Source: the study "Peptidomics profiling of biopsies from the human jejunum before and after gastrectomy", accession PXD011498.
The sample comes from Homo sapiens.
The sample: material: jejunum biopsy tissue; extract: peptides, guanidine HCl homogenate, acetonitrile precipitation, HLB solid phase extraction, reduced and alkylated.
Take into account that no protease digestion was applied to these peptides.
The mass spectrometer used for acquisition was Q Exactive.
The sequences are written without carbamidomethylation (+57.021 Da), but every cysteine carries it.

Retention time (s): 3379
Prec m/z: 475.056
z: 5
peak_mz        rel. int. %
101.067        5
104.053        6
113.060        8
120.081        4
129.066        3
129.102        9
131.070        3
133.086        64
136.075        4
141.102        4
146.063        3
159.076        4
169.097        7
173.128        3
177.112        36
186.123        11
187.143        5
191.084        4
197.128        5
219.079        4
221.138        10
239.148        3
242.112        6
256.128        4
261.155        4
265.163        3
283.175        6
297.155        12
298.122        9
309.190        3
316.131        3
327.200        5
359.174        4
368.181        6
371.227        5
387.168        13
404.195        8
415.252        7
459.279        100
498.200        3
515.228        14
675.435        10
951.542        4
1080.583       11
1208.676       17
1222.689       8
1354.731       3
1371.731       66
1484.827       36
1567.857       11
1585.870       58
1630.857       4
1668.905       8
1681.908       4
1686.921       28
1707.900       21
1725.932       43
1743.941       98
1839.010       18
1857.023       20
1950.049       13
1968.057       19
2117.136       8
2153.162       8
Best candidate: MSPAQLGTTIYKEFEKRKML
How sure: secure
Mods: none
Elemental formula: C106H175N27O30S2
Monoisotopic mass: 2370.2440 Da
Explained intensity: 59%
Cleavages seen: 13 of 19
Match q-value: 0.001
From protein: Succinate--CoA ligase [ADP/GDP-forming] subunit alpha, mitochondrial (SUCLG1, P53597)
Protein positions: 327-346
Measured neutral mass: 2370.244 Da
What each peak is:
675.44 y5
951.54 y7
1080.58 y8
1208.68 y9
1371.73 y10
1484.83 y11
1585.87 y12
1686.92 y13
1743.94 y14
1857.02 y15
2153.16 y18
219.08 b2
316.13 b3
387.17 b4
515.23 b5
1567.86 y12-18
1668.91 y13-18
1725.93 y14-18
1839.01 y15-18
1968.06 y16-17
298.12 b3-18
498.20 b5-17
191.08 a2
359.17 a4
141.10 int(PA-28)
159.08 int(GT)
169.10 int(PA)
256.13 int(SPA)
297.16 int(PAQ)
104.05 imm(M)
120.08 imm(F)
136.08 imm(Y)